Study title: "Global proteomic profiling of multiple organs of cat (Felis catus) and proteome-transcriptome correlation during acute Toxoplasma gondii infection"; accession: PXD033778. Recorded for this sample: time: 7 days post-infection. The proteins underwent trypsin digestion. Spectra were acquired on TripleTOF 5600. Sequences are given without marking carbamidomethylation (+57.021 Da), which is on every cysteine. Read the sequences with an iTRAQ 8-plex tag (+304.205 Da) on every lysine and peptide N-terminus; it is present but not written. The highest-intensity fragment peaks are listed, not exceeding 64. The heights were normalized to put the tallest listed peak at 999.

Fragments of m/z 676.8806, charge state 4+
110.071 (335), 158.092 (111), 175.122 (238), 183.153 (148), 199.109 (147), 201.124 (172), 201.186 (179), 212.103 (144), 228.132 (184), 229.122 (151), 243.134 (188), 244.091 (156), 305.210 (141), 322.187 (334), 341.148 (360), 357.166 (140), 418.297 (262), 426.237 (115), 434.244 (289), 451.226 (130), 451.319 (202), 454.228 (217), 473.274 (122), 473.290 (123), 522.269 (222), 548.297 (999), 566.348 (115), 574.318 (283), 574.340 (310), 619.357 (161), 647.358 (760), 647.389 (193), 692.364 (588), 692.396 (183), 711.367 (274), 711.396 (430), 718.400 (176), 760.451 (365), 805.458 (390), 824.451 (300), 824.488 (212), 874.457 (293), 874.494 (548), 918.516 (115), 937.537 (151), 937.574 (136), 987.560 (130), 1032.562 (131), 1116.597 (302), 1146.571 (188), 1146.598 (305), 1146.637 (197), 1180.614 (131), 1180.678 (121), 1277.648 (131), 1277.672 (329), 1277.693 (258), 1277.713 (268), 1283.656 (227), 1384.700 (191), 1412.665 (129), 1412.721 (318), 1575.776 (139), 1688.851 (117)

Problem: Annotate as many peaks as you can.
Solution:
y(1) +R	175.122
y(5)	473.290
y(6) +T	574.340
y(7) +H	711.396
y(8) +L	824.488
y(9) +L	937.574
y(13)	1277.693
b(2) +EN	548.297
b(3) +V	647.358
b(4) +L	760.451
b(5) +N	874.494
b(6) +L	987.560
b(20) 2+	1180.678
y(1)-NH3	158.092
int PGG	212.103
int PGGE	341.148
Imm-H	110.071

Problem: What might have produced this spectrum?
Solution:
1. ENVLNLEVVLPGGELLHTAGLGR (prob. 99%)

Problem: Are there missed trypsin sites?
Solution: Zero missed sites.

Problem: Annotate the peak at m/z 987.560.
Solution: The peak at m/z 987.560 belongs to b(6), i.e. the first 6 residues (ENVLNL), charge 1+.

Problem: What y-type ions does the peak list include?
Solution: y1, y5, y6, y7, y8, y9 and y13.